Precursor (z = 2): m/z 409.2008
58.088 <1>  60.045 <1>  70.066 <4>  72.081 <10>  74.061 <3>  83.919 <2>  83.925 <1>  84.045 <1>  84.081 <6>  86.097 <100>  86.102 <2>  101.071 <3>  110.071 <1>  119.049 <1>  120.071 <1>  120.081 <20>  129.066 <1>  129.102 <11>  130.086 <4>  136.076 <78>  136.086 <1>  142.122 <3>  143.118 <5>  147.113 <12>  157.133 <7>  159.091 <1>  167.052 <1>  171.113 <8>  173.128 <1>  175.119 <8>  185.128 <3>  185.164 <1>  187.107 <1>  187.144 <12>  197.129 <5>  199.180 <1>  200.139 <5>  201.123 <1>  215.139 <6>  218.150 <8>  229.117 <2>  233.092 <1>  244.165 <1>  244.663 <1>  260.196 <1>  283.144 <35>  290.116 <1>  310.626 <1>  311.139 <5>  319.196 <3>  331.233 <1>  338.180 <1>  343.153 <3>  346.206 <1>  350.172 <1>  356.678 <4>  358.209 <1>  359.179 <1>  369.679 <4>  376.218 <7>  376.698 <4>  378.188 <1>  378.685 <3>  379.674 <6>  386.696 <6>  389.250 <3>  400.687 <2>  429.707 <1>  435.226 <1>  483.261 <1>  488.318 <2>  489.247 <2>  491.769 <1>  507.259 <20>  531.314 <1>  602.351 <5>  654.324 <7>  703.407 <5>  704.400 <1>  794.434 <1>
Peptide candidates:
- YFMGTAK - firm, 99%
Monoisotopic mass: 816.3840 Da | Bonds covered: 6 of 6 | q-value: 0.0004 | Protein's organism: Psylliodes chrysocephalus | Precursor neutral mass: 816.387 Da
Ion assignments:
y1 147.113
y2 218.150
y3 319.196
y4 376.218
y5 507.259
y6 654.324
b2 311.139
y1-H2O 129.102
y1-NH3 130.086
y2-H2O 200.139
y2-NH3 201.123
y4-H2O 358.209
y5-H2O 489.247
a2 283.144
parent-NH3^2 400.687
internal MGT 290.116
T immonium 74.061
K-NH3 immonium 84.081
F immonium 120.081
Y immonium 136.076

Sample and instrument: Organism(s): Psylliodes chrysocephalus. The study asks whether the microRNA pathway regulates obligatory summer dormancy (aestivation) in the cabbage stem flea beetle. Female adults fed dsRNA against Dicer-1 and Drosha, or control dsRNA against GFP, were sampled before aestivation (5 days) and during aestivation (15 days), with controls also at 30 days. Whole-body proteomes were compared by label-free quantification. Proteolysis: trypsin. The spectra come from Q Exactive, and fragmentation was by HCD.